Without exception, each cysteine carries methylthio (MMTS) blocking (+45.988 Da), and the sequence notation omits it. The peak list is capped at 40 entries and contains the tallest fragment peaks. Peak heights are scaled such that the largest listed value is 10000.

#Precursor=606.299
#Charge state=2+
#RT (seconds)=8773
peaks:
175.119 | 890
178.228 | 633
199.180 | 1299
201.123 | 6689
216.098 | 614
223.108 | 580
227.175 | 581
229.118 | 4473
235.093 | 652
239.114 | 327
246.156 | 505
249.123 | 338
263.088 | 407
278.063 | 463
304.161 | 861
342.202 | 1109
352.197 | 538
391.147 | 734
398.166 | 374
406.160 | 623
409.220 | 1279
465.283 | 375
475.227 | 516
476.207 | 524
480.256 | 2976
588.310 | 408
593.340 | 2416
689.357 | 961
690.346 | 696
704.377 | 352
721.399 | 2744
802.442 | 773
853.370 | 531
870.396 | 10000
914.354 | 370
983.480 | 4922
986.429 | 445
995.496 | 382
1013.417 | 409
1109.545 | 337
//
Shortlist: {"DIICQIAYAR": 0.99}
Modifications: only the fixed ones; Molecular formula: C52H86N14O15S2; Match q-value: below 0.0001; Protein: Large ribosomal subunit protein uL18 (Rpl5, P47962); Observed mass: 1210.583 Da; Order not shown by the fragments: D1-I2
Fragment annotation: y1 at 175.12, internal-II-CO at 199.18, a2 at 201.12, internal-II at 227.18, b2 at 229.12, internal-IC-CO at 235.09, y2 at 246.16, internal-IC at 263.09, internal-CQ at 278.06, b3 at 342.20, internal-ICQ at 391.15, y3 at 409.22, y4 at 480.26, y5 at 593.34, y6-NH3 at 704.38, y6 at 721.40, y7-NH3 at 853.37, y7 at 870.40, y8 at 983.48

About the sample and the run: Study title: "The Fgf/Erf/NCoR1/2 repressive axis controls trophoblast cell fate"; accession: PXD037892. The sample material stems from Mus musculus. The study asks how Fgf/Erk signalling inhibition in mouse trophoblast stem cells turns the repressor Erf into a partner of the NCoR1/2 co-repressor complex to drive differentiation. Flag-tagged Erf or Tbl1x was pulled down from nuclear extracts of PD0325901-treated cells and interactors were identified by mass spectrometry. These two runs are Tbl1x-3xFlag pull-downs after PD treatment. Conditions of this sample: strain: TSGFP trophoblast stem cell line; material: trophoblast stem cells; genotype: Tbl1x-3xFlag overexpression; treatment: PD0325901; dose: 3 µM; extract: anti-FLAG co-immunoprecipitation of nuclear extract, on-bead digest; method: Orbitrap Fusion Lumos. The protein sample was treated with trypsin for digestion. The technique used to fragment the peptides was HCD.